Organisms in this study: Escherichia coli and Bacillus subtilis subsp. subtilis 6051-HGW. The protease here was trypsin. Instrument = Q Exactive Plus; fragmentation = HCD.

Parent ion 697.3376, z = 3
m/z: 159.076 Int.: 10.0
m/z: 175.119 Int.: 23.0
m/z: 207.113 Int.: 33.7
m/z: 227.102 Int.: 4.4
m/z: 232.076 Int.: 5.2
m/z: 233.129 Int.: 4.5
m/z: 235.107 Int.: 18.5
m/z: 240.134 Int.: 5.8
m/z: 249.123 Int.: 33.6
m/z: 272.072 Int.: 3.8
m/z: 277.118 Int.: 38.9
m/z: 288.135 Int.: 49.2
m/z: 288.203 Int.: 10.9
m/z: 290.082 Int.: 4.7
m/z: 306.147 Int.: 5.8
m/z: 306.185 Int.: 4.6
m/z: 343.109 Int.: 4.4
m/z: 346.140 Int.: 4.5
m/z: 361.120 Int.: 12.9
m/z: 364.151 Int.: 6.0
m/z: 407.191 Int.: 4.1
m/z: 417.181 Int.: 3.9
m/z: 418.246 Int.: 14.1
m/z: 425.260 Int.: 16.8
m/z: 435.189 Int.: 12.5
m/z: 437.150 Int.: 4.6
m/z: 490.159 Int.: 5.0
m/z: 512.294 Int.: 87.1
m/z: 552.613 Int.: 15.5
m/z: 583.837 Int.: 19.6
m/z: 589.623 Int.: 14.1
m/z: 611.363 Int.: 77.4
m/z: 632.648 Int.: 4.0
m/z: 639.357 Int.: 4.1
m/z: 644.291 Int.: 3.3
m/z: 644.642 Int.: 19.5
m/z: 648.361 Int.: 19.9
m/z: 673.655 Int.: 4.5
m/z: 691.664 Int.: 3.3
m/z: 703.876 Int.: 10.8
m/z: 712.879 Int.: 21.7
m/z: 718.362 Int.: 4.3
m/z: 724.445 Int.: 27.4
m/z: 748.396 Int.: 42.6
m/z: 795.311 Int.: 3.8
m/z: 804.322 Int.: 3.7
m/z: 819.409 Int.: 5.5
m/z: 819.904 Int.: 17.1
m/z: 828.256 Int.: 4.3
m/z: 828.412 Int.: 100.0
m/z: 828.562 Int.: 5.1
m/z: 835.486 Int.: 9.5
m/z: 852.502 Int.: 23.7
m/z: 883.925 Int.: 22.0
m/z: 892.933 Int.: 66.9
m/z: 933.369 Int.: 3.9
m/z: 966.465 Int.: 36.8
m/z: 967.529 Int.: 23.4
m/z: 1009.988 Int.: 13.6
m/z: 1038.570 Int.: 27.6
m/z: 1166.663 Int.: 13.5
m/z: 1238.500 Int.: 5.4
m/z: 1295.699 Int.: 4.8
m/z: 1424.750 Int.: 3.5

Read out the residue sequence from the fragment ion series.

With m/z 697.3376 and charge 3+, the precursor has a neutral mass of 2088.991 Da.

Stepping through the y ions from the C-terminus, beginning from water plus a proton (19.018):
y1 175.119: +156.101 = R
y2 288.203: +113.084 = L/I
y3 425.260: +137.057 = H
y4 512.294: +87.034 = S
y5 611.363: +99.069 = V
y6 724.445: +113.082 = L/I
y7 852.502: +128.057 = Q
y8 967.529: +115.027 = D
y9 1038.570: +71.041 = A
y10 1166.663: +128.093 = K
y11 1295.699: +129.036 = E
y12 1424.750: +129.051 = E
From the final y ion to the whole peptide (MH+): 665.25 = an open gap

b series, read from the N-terminus, starting from a proton (1.007):
b2 159.076: +158.069 = tentatively A + S, or G + T, order unknown
b3 306.147: +147.071 = F
b4 435.189: +129.042 = E
b 1238.500: +803.311 = an open gap

Between the cleavages of b 435.189 and y 1424.750, by the precursor mass: 231.07 = tentatively A + C(+57.02), order unknown

These steps get as far as [158.069]FE[231.07]EEKADQLVSHLR, leaving the gaps open. Each L may be isoleucine.

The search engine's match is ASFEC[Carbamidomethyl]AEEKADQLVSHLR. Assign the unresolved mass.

AS weighs 158.069, for the gap of 158.069.
C[Carbamidomethyl]A weighs 231.068, for the gap of 231.07.
Calculated mass 2088.990 Da; observed 2088.991 Da.

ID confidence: very strong
Assignments: y1 = 175.119; y2 = 288.203; y3 = 425.260; y4 = 512.294; y5 = 611.363; y5++ = 306.185; y6 = 724.445; y7 = 852.502; y8 = 967.529; y9 = 1038.570; y10 = 1166.663; y10++ = 583.837; y11 = 1295.699; y11++ = 648.361; y12 = 1424.750; y12++ = 712.879; y13++ = 748.396; y14++ = 828.412; y15++ = 892.933; y16++ = 966.465; y17++ = 1009.988; y17+++ = 673.655; b2 = 159.076; b3 = 306.147; b4 = 435.189; b11 = 1238.500; y7-NH3 = 835.486; y7-NH3++ = 418.246; y11-H2O++ = 639.357; y12-H2O++ = 703.876; y14-H2O++ = 819.409; y14-NH3++ = 819.904; y15-H2O++ = 883.925; b3-H2O = 288.135; b4-H2O = 417.181; a4 = 407.191; precursor-NH3+++ = 691.664; internal-SF-CO = 207.113; internal-C[Carbamidomethyl]A = 232.076; internal-SF = 235.107; internal-FE-CO = 249.123; internal-EC[Carbamidomethyl]-H2O = 272.072; internal-FE = 277.118; internal-EC[Carbamidomethyl] = 290.082; internal-EC[Carbamidomethyl]A-H2O = 343.109; internal-SFE-H2O = 346.140; internal-EC[Carbamidomethyl]A = 361.120; internal-SFE = 364.151; internal-FEC[Carbamidomethyl] = 437.150; internal-EC[Carbamidomethyl]AE = 490.159